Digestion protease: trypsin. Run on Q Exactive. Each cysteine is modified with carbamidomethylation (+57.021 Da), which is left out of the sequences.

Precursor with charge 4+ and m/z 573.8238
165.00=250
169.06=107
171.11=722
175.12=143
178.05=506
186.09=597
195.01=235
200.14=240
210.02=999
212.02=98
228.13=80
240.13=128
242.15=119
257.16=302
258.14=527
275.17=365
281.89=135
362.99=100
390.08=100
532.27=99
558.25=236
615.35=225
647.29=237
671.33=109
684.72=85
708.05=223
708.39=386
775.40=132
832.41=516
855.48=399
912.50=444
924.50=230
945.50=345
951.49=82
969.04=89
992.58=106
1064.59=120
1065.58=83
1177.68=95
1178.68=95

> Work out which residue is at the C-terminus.
K, lysine.

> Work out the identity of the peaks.
b2: 171.11
internal-AN: 186.09
internal-NI-CO: 200.14
internal-NI: 228.13
b3: 242.15
y2-H2O: 257.16
y2-NH3: 258.14
y2: 275.17
y5: 532.27
y20^3+: 708.05
y20^3+ isotope: 708.39
y7: 775.40
y8: 832.41
y16^2+: 855.48
y17^2+: 912.50
y9: 945.50
y18^2+: 969.04

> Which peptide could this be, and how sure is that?
AVANINGPIRDLLLGKDAADQK (99%)

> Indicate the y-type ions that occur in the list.
y2, y5, y7, y8, y9, y16, y17, y18 and y20.

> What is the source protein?
Enolase (eno, Q9HXZ5), residues 67 to 88.

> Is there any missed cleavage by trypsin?
Missed cleavages: 2; C-terminal to R10 and K16.